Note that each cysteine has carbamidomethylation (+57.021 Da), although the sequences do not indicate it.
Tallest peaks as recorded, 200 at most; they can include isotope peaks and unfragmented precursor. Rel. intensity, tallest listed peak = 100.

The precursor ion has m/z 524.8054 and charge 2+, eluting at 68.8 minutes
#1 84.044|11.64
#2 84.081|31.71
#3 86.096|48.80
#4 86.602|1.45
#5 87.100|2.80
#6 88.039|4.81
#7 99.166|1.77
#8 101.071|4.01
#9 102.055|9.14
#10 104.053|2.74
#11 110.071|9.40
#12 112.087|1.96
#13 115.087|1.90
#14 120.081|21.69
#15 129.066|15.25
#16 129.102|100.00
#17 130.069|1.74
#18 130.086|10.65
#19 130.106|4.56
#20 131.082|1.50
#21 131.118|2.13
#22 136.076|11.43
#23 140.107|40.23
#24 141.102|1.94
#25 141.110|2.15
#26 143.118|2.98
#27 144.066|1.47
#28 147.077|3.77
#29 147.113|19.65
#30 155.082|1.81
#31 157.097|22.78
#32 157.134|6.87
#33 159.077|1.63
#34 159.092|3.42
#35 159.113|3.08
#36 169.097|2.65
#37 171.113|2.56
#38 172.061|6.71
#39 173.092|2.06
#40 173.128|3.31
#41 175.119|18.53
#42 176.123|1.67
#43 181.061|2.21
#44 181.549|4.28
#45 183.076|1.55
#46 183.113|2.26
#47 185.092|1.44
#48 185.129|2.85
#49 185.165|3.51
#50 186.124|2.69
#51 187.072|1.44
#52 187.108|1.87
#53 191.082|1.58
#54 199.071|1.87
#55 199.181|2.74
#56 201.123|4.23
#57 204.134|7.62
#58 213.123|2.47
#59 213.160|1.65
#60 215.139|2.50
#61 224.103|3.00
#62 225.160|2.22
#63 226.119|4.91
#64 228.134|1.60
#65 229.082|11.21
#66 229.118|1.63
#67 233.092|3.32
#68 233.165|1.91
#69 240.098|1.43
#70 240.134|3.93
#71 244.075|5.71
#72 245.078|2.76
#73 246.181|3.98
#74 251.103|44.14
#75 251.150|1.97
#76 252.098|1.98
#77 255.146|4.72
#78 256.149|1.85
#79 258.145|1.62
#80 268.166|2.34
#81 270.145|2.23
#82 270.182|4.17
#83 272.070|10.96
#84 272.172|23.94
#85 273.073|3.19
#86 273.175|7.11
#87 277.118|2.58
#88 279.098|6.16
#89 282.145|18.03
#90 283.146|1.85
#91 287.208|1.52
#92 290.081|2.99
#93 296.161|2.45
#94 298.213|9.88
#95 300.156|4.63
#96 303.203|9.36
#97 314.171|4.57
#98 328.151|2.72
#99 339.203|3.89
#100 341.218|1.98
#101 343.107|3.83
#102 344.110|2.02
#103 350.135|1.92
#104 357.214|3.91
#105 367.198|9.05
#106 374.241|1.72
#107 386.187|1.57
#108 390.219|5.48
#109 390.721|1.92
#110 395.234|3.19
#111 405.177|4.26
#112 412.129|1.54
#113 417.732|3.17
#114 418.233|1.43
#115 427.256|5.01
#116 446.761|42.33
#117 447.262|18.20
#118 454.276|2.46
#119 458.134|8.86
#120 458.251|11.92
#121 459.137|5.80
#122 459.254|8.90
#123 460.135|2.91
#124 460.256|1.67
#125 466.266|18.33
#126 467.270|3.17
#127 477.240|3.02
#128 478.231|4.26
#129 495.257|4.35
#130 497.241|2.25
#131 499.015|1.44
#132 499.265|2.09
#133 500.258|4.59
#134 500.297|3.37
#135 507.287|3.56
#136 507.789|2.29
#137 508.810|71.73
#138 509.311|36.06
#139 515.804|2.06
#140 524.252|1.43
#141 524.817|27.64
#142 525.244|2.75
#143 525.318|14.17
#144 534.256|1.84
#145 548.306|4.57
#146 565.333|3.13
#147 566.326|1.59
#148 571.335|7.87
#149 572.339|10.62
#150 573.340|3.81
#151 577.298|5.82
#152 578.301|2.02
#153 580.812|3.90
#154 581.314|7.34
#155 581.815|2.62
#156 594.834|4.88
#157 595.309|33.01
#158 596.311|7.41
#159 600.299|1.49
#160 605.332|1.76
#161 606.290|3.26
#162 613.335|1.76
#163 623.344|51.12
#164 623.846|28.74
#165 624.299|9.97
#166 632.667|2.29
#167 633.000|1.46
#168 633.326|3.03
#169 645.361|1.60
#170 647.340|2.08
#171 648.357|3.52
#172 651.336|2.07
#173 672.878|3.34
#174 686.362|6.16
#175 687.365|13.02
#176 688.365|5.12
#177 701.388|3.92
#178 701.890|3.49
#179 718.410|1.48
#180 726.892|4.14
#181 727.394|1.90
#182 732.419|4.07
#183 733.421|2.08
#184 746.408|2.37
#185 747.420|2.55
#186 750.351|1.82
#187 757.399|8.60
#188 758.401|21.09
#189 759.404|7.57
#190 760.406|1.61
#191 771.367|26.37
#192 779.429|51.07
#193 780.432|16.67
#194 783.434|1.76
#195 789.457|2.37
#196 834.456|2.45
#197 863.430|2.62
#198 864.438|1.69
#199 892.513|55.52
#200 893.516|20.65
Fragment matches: y1 +K = 147.113 | y2 +V = 246.181 | y3 +G = 303.203 | y4 +Y = 466.266 | y5 +E = 595.309 | y6 +K[+56.0262] = 779.429 | y6^2 = 390.219 | y7 +L = 892.513 | y7^2 = 446.761 | b2 +GV = 157.097 | b3 +L = 270.182 | b6 +K[+56.0262]EY = 746.408 | y1-NH3 = 130.086 | y5-H2O = 577.298 | b5-H2O = 565.333 | a2 = 129.102 | a6 = 718.410 | precursor-H2O^2 = 515.804 | int. EYG = 350.135 | int. LK[+56.0262]E = 427.256 | int. K[+56.0262]EYG = 534.256 | immonium E-H2O = 84.044 | immonium K-NH3 = 84.081 | immonium L/I = 86.096 | immonium E = 102.055 | immonium Y = 136.076 | immonium L/I isotope = 87.100 | a2 isotope = 130.106 | y6^2 isotope = 390.721 | y7^2 isotope = 447.262 | y4 isotope = 467.270 | y5-H2O isotope = 578.301 | y5 isotope = 596.311 | y6 isotope = 780.432 | y7 isotope = 893.516
Peptide: GVLK[+56.0262]EYGVK, good
Chemical formula: C49H81N11O14
Mass error: -0.2 ppm
Bond coverage: 7 of 8
From protein: Carbamoyl-phosphate synthase [ammonia], mitochondrial (CPS1, P31327)
Neutral mass: 1047.596 Da
Residues the ladder does not order: G1-V2

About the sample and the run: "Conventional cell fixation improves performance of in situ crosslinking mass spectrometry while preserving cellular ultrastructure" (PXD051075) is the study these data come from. Organisms in this study: Escherichia coli and Homo sapiens. Sample conditions: strain: A549; material: cells; treatment: 4% formaldehyde fixation; dose: 1 mM labeling reagent; time: 30 min labeling; medium: Ham's F-12K with 10% FBS. Proteins were cut into peptides with trypsin. Data were collected with HCD fragmentation on Orbitrap Eclipse.